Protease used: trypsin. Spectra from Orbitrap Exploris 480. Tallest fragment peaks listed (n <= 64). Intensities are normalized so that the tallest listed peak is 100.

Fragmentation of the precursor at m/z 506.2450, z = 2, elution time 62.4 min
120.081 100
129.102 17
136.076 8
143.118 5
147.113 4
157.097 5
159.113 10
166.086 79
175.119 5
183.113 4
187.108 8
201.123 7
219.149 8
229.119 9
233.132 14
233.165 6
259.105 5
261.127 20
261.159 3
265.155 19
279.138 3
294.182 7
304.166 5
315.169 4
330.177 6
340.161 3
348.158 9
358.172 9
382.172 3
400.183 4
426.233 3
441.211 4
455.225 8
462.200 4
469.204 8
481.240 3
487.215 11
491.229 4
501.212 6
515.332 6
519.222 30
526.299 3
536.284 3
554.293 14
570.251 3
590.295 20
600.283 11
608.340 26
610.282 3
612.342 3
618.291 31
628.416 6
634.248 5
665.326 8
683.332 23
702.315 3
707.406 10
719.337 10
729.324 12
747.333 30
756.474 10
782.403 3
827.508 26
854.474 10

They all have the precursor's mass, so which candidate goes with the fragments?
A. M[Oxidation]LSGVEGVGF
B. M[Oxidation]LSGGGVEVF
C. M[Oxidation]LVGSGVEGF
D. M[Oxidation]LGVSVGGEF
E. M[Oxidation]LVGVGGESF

Option B: M[Oxidation]LSGGGVEVF. Matching the b and y ions to the spectrum gives 3 for A, 8 for B, 2 for C, 2 for D and 2 for E.

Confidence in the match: confident, 99%
Peak annotations: 166.086 [y1+], 265.155 [y2+], 261.127 [b2+], 348.158 [b3+], 462.200 [b5+], 519.222 [b6+], 618.291 [b7+], 747.333 [b8+], 455.225 [b6-CH4SO+], 501.212 [b6-H2O+], 554.293 [b7-CH4SO+], 600.283 [b7-H2O+], 683.332 [b8-CH4SO+], 729.324 [b8-H2O+], 782.403 [b9-CH4SO+], 233.132 [a2+], 491.229 [a6+], 590.295 [a7+], 719.337 [a8+], 129.102 [GV-CO internal], 157.097 [GV internal], 183.113 [LS-H2O internal], 201.123 [LS internal], 229.119 [VE internal], 259.105 [SGGG internal], 120.081 [immonium F]